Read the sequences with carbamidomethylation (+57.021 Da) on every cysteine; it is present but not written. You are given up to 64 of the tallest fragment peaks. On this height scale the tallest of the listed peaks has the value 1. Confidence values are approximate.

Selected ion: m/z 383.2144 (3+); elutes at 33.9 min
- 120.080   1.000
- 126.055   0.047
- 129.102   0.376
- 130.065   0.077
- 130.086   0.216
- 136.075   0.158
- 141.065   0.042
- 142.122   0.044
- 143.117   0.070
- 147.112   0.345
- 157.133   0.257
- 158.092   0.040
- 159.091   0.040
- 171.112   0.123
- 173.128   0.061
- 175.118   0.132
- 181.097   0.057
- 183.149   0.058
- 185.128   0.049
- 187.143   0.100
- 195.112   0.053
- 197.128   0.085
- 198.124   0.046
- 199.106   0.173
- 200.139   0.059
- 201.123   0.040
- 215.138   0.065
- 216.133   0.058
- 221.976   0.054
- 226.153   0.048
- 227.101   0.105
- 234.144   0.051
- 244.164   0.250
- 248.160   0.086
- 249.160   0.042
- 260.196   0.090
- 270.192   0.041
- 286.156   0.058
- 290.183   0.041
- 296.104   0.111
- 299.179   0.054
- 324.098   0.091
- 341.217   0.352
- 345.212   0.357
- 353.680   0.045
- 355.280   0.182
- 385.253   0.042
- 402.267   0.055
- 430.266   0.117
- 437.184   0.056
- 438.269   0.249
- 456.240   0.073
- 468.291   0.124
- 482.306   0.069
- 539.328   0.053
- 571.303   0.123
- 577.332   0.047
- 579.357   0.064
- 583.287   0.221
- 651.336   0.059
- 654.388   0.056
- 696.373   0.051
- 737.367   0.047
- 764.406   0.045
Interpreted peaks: y1 (147.112), y2 (248.160), y3 (345.212), y5 (571.303), y5++ (286.156), b2 (216.133), b4 (430.266), b5 (577.332), y1-H2O (129.102), y1-NH3 (130.086), y4-H2O (456.240), b2-H2O (198.124), b2-NH3 (199.106), a4 (402.267), imm. F (120.080)
Candidate: KSTLFPEPTK
Assignment confidence: 0.99
Not ruled out: none
Mods: none
Backbone bonds with an ion: 6 of 9
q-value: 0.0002
Protein: Chromosome alignment-maintaining phosphoprotein 1 (Champ1, Q8K327)

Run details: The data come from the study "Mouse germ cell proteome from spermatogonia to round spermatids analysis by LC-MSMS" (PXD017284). The biological material was derived from Mus musculus. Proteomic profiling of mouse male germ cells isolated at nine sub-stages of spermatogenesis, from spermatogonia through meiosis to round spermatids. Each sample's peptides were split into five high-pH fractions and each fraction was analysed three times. Recorded for this sample: material: male germ cells; fraction: fraction 4. The digestion used trypsin. Tandem mass spectra were obtained on Q Exactive HF by means of HCD fragmentation.